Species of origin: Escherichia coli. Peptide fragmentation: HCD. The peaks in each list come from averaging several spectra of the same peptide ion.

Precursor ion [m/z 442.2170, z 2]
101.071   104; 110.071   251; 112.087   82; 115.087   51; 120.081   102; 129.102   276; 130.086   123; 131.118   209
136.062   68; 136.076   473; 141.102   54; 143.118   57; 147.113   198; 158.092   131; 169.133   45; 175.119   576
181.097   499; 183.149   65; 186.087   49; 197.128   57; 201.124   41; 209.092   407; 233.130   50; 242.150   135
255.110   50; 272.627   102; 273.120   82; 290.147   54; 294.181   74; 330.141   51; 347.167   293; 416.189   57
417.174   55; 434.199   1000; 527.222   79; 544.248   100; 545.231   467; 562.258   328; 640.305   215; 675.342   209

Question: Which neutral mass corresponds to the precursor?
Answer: Take the m/z, subtract 1.00728, multiply what remains by 2, and you get 882.419 Da.

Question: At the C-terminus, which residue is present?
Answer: R, arginine.

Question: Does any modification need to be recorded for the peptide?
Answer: Yes. Modification list: cyclisation to pyroglutamate on Q1.

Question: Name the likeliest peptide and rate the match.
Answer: {"Q(-17.03)PLQSGDR": "99%"}

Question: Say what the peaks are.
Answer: [(101.07, "immonium Q"), (112.09, "immonium R-NH3"), (158.09, "y1-NH3"), (175.12, "y1"), (181.10, "a2"), (209.09, "b2"), (242.15, "internal LQ"), (272.63, "y5-H2O++"), (273.12, "y2-NH3"), (290.15, "y2"), (294.18, "a3"), (330.14, "y3-NH3"), (347.17, "y3"), (416.19, "y4-H2O"), (417.17, "y4-NH3"), (434.20, "y4"), (544.25, "y5-H2O"), (545.23, "y5-NH3"), (562.26, "y5"), (675.34, "y6")]

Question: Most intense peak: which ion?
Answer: At m/z 434.199: y4, corresponding to the last 4 residues (SGDR), charge 1+.

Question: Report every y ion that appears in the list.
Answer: y1, y2, y3, y4, y5 and y6.